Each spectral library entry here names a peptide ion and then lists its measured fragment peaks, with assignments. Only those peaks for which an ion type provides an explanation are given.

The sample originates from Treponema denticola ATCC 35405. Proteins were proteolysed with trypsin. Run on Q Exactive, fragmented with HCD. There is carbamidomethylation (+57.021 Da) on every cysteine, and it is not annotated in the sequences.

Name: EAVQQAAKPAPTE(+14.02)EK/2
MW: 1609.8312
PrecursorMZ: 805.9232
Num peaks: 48
129.102 46 y1-H2O
130.087 14 y1-NH3
147.113 18 y1
169.098 6 internal PA
171.113 6 internal AV
173.092 24 a2
181.098 8 internal PT-H2O
183.077 15 b2-H2O
199.108 7 internal PT
200.103 6 internal QA
200.139 7 internal AK
201.087 71 b2
228.135 26 internal VQ
257.125 16 internal QQ
258.145 17 y2-H2O
276.156 12 y2
282.145 24 b3-H2O
299.172 11 internal AVQ
300.155 16 b3
324.156 12 internal PTE(+14.02)-H2O
328.160 6 internal QQA
342.167 8 internal PTE(+14.02)
356.192 8 internal VQQ
401.203 14 y3-H2O
410.205 9 b4-H2O
419.214 8 y3
427.232 8 internal AVQQ
428.216 9 b4
471.210 18 internal PTE(+14.02)E
510.259 8 internal PAPTE(+14.02)
520.262 7 y4
538.263 8 b5-H2O
599.305 13 y5-H2O
609.300 7 b6-H2O
617.315 90 y5
639.299 12 internal PAPTE(+14.02)E
647.346 7 y12-H2O^2
647.840 11 y12-NH3^2
688.353 12 y6
767.397 13 y7-H2O
785.405 100 y7
913.502 22 y8
984.538 27 y9
1055.575 29 y10
1165.613 7 y11-H2O
1166.605 17 y11-NH3
1183.630 10 y11
1294.658 12 y12-NH3
Confidence: 90%